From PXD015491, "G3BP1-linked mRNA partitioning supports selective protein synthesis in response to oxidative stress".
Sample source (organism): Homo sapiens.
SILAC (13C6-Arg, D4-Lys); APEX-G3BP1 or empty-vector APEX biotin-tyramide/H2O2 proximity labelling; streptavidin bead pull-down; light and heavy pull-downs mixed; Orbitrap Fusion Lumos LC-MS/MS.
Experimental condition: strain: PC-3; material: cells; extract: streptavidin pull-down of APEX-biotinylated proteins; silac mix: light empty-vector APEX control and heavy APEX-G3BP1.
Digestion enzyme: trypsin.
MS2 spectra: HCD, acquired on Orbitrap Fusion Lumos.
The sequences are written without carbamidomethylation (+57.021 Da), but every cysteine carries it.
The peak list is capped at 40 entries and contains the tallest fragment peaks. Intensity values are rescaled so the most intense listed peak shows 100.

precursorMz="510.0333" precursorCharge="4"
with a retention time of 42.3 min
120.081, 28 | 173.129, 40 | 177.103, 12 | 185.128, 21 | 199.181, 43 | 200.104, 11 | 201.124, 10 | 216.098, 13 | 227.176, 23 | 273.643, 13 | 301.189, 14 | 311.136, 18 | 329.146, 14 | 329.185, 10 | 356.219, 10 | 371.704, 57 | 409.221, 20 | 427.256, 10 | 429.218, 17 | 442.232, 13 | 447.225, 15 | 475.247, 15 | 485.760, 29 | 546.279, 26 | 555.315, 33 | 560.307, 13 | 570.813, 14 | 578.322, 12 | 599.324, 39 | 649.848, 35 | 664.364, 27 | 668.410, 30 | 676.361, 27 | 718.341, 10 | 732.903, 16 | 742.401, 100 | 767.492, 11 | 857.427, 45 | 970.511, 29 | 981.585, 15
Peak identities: y1 (185.128) | a2 (199.181) | internal AQ (200.104) | internal TGG (216.098) | b2 (227.176) | y4++ (273.643) | internal EAQ-H2O (311.136) | internal EAQ (329.146) | internal TGGI (329.185) | b3 (356.219) | y6++ (371.704) | y3 (409.221) | b4 (427.256) | y7++ (429.218) | internal LEAQ (442.232) | y8++ (485.760) | y4 (546.279) | b5 (555.315) | y10++ (570.813) | y11++ (599.324) | y12++ (649.848) | y13-H2O++ (676.361) | y14-H2O++ (732.903) | y6 (742.401) | y7 (857.427) | y8 (970.511)
Proposed peptide: LLEAQIATGGIIDPVHSHR[Label:13C(6)15N(4)] 99%
Modifications: a heavy SILAC label on R19
Elemental formula: C83[13C]6H147N23[15N]4O27
Precursor mass error: -0.1 ppm
Matched intensity: 73%
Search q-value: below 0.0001
Precursor neutral mass: 2036.104 Da